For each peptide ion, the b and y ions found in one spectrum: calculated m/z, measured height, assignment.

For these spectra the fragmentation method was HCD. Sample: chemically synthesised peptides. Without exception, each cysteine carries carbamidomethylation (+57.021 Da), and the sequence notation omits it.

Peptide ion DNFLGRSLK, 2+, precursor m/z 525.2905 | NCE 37
147.113 45 y1
230.077 100 b2
252.169 1 y4++
260.197 7 y2
280.679 1 y5++
337.221 3 y6++
347.229 7 y3
352.180 1 b6++
377.146 14 b3
410.756 10 y7++
467.777 5 y8++
503.330 2 y4
560.352 76 y5
673.436 66 y6
820.504 31 y7
903.468 7 b8

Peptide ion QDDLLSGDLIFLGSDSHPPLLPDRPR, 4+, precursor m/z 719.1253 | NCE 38
175.119 31 y1
214.640 5 y3++
244.093 19 b2
272.172 18 y2
359.120 29 b3
428.273 40 y3
472.204 14 b4
482.290 12 y8++
515.271 8 y14+++
530.817 68 y9++
552.965 6 y15+++
585.288 12 b5
599.346 9 y10++
601.988 6 y16+++
640.353 14 y5
642.862 49 y11++
700.376 7 y12++
743.892 12 y13++
772.402 91 y14++
828.944 51 y15++
844.368 9 b8
902.479 100 y16++
957.452 9 b9
959.021 24 y17++
963.573 7 y8
1060.626 33 y9
1145.103 13 y21++

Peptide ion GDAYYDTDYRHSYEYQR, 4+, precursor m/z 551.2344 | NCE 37
173.056 30 b2
175.119 20 y1
244.093 11 b3
303.178 3 y2
379.677 1 y5++
423.193 1 y6++
434.539 3 y9+++
466.241 20 y3
472.881 1 y10+++
491.723 4 y7++
506.564 3 y11+++
544.906 2 y12+++
569.773 5 y8++
595.283 13 y4
599.261 2 y13+++
651.305 100 y9++
653.615 1 y14+++
708.818 13 y10++
758.347 9 y5
759.342 42 y11++
816.856 55 y12++
845.379 12 y6
898.387 35 y13++
979.919 2 y14++
982.438 12 y7

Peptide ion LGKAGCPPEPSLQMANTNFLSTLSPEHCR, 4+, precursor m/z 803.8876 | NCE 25
171.113 15 b2
175.119 23 y1
342.679 26 b7++
391.205 14 b8++
393.172 19 y6++
455.726 30 b9++
543.753 14 y9++
587.297 100 b6
668.340 19 b13++
673.830 17 y11++
684.350 19 b7
698.304 66 y5
730.851 23 y12++
768.368 51 y20+++
769.379 44 b15++
781.375 33 y13++
781.403 33 b8
785.336 82 y6
838.396 31 y14++
873.915 67 y15++
876.084 19 y23+++
898.420 39 y7
910.445 75 b9
939.435 71 y16++
999.468 38 y8
1003.465 46 y17++
1007.480 18 b19++
1007.498 18 b10
1064.022 23 b20++
1086.500 64 y9
1094.530 21 b11
1103.523 15 y19++
1152.049 41 y20++
1158.062 12 b22++
1199.584 20 y10
1207.614 15 b12

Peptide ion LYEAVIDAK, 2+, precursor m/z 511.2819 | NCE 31
147.113 10 y1
218.150 30 y2
273.168 1 y5++
277.155 34 b2
333.177 33 y3
406.197 7 b3
446.261 29 y4
454.740 1 y8++
477.234 4 b4
545.329 18 y5
576.303 3 b5
616.366 46 y6
745.409 100 y7
908.472 37 y8

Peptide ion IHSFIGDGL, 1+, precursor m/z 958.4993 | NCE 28
251.150 77 b2
338.182 56 b3
474.256 28 y5
485.251 73 b4
598.335 100 b5
621.324 15 y6
655.356 18 b6
708.356 19 y7
770.383 46 b7
827.405 31 b8
845.415 36 y8

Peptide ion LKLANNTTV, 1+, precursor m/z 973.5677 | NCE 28
242.186 22 b2
355.270 22 b3
426.307 31 b4
540.350 42 b5
548.267 20 y5
619.305 19 y6
654.393 60 b6
732.389 41 y7
755.441 100 b7
856.489 86 b8
860.484 23 y8

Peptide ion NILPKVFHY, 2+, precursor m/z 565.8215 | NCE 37
182.081 25 y1
228.134 100 b2
319.140 79 y2
341.218 16 b3
347.190 2 y5++
395.716 25 y6++
452.258 2 y7++
466.208 44 y3
565.277 25 y4
665.434 2 b6
693.372 18 y5
790.425 70 y6
812.503 2 b7
903.509 20 y7

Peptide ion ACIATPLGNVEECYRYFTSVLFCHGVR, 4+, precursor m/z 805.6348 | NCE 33
175.119 5 y1
232.075 100 b2
234.638 1 y4++
274.187 1 y2
314.653 2 y5++
331.209 5 y3
345.159 42 b3
388.187 6 y6++
416.196 13 b4
444.729 5 y7++
468.268 6 y4
494.263 1 y8++
517.244 7 b5
537.779 1 y9++
588.303 1 y10++
628.298 10 y5
661.837 1 y11++
741.675 1 y17+++
774.698 1 y18+++
775.367 19 y6
812.712 1 y19+++
821.420 2 y13++
831.719 4 y20+++
869.414 4 y21+++
888.451 15 y7
901.765 61 y22+++
935.448 16 y23+++
982.967 5 y15++
987.519 3 y8
1047.488 11 y16++
1074.551 4 y9
1112.009 25 y17++
1117.006 2 b19++
1161.543 11 y18++
1175.599 6 y10
1218.565 8 y19++
1247.076 42 y20++
1303.618 15 y21++
1322.667 1 y11
1352.144 10 y22++
1402.668 1 y23++
1485.731 1 y12

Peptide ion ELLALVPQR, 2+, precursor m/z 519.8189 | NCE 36
175.119 19 y1
243.134 44 b2
250.153 1 y4++
303.178 2 y2
356.218 12 b3
400.230 85 y3
427.255 8 b4
499.299 56 y4
540.339 1 b5
612.383 76 y5
683.420 100 y6
796.504 57 y7
909.588 1 y8